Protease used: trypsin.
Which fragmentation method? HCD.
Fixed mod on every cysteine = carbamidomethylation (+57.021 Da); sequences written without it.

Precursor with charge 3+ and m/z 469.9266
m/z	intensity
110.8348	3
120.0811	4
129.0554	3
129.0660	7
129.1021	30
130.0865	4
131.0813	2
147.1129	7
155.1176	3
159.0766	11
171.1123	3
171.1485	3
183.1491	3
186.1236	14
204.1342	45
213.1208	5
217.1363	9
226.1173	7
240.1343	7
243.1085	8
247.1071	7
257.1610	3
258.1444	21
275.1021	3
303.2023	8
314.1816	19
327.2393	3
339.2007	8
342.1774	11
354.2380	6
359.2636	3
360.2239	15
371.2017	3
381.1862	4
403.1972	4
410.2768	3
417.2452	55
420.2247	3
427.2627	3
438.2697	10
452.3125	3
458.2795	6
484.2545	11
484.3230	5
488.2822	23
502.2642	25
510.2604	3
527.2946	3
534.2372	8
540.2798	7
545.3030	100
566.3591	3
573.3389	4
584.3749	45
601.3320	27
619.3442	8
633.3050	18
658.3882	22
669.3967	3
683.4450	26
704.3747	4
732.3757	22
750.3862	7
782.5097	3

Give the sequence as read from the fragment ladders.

With a charge of 3+, the precursor at m/z 469.9266 amounts to 1406.758 Da as a neutral molecule.

Take water plus a proton (19.018) as the start and read the y series from the C-terminus:
y1 147.1129: +128.0951 = K
y2 204.1342: +57.0213 = G
y3 303.2023: +99.0681 = V
y4 360.2239: +57.0216 = G
y5 417.2452: +57.0213 = G
y6 488.2822: +71.0370 = A
y7 545.3030: +57.0208 = G
y8 658.3882: +113.0852 = L/I
Last y ion to MH+: 749.38 = an unresolved gap

The b ladder begins at 1.007 (a proton) and is read from the N-terminus:
b? 619.3442: +618.3369 = an unresolved gap
b? 750.3862: +131.0420 = M

Sequence with mass gaps: [618.3369 Da]MLGAGGVGK. L stands for leucine or isoleucine, which have the same mass.

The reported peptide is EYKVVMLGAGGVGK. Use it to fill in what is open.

618.3369 = EYKVV (calculated 618.338)
Whole peptide: calculated 1406.759 Da, measured 1406.758.

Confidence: 99%
Annotation: 129.0660 internal GA | 129.1021 y(1)-H2O | 130.0865 y(1)-NH3 | 147.1129 y(1) | 171.1123 internal LG | 186.1236 y(2)-H2O | 204.1342 y(2) | 243.1085 internal GAGG | 275.1021 b(2)-H2O | 303.2023 y(3) | 327.2393 internal KVV | 360.2239 y(4) | 403.1972 b(3)-H2O | 417.2452 y(5) | 458.2795 internal KVVM | 488.2822 y(6) | 502.2642 b(4)-H2O | 545.3030 y(7) | 601.3320 b(5)-H2O | 619.3442 b(5) | 658.3882 y(8) | 732.3757 b(6)-H2O | 750.3862 b(6)